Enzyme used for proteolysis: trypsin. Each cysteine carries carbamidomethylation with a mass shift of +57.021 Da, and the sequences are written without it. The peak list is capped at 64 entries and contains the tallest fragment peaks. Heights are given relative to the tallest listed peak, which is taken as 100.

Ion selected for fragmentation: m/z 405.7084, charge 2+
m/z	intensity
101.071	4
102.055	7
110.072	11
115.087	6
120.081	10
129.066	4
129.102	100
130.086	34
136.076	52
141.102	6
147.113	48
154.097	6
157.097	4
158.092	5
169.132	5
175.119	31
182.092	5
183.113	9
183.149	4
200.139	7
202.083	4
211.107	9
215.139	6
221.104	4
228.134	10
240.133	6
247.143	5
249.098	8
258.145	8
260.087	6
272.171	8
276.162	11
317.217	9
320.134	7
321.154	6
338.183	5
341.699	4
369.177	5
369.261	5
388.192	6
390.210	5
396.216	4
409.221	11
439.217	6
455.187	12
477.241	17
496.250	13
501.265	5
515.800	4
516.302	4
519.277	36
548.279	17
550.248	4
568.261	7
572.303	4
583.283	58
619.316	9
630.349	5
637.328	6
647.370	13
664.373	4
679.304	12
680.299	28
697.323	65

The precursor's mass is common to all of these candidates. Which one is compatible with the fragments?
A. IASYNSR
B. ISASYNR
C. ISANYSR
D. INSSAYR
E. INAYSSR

INSSAYR, option D.

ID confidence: confident
Labelled peaks: 697.323 = y6, 583.283 = y5, 136.076 = imm Y, 175.119 = y1, 680.299 = y6-17, 496.250 = y4, 409.221 = y3, 228.134 = b2, 211.107 = b2-17, 200.139 = a2, 321.154 = y2-17, 338.183 = y2, 158.092 = y1-17
Apparently also in the isolation window: EKEPIAASTNR, charge 3, m/z 405.88; its peaks: 258.145 = b2, 390.210 = y3, 477.241 = y4, 548.279 = y5, 619.316 = y6